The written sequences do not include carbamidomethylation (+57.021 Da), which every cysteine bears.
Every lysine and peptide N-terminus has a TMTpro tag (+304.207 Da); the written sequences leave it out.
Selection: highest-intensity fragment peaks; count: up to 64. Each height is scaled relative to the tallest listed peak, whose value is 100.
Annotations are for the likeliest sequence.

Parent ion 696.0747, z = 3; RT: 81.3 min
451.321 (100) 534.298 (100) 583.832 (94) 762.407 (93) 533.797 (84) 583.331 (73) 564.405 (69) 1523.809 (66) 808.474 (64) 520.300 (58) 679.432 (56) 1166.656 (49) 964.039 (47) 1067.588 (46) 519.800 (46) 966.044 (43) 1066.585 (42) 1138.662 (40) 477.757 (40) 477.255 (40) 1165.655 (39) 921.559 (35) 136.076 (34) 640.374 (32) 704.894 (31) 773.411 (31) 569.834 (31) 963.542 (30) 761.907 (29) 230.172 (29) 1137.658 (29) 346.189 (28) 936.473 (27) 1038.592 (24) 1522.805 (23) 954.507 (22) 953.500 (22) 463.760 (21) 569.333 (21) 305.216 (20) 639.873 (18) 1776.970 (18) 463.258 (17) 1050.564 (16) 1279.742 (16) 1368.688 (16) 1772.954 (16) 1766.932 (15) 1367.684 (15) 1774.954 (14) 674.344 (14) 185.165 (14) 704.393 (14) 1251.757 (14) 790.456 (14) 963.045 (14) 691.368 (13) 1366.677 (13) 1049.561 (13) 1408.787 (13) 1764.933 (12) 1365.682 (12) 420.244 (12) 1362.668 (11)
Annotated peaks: {"451.32": "y(1) +K", "564.41": "y(2) +L", "679.43": "y(3) +D", "808.47": "y(4) +E", "921.56": "y(5) +I", "420.24": "b(1) +D", "691.37": "b(3) +RD", "346.19": "b(3)++", "953.50": "b(5) +VY", "477.26": "b(5)++", "1066.59": "b(6) +L", "533.80": "b(6)++", "1165.66": "b(7) +V", "583.33": "b(7)++", "639.87": "b(8)++ +I", "704.39": "b(9)++ +E", "1522.81": "b(10) +D", "761.91": "b(10)++", "1279.74": "y(8)-NH3", "640.37": "y(8)-NH3++", "674.34": "b(3)-NH3", "773.41": "b(4)-NH3", "936.47": "b(5)-NH3", "1049.56": "b(6)-NH3", "1038.59": "a(6)", "1137.66": "a(7)", "136.08": "imm Y", "305.22": "tag ion", "477.76": "b(5)++ M+1", "534.30": "b(6)++ M+1", "583.83": "b(7)++ M+1", "954.51": "b(5) M+1", "1050.56": "b(6)-NH3 M+1", "1067.59": "b(6) M+1", "1138.66": "a(7) M+1", "1166.66": "b(7) M+1"}
Putative IDs:
* DRDVYLVIEDLK (99%)
Molecular formula: C82[13C]14H158N18[15N]4O28; Monoisotopic mass: 2085.1967 Da; Precursor error: +2.7 ppm; Matched intensity: 65%; Protein: HAUS augmin-like complex subunit 1 (HAUS1, Q96CS2); Position in protein: 48-59; Species: Homo sapiens; Residues whose order the peaks leave open: R2-D3, V4-Y5

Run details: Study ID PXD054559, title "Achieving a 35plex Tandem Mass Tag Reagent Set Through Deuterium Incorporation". The sample is from Homo sapiens. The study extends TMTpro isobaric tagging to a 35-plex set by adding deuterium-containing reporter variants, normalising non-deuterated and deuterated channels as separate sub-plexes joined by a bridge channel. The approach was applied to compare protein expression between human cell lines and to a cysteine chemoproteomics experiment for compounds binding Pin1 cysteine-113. The sample: material: cells. Enzymatic digestion was performed using trypsin. The fragments were produced by HCD.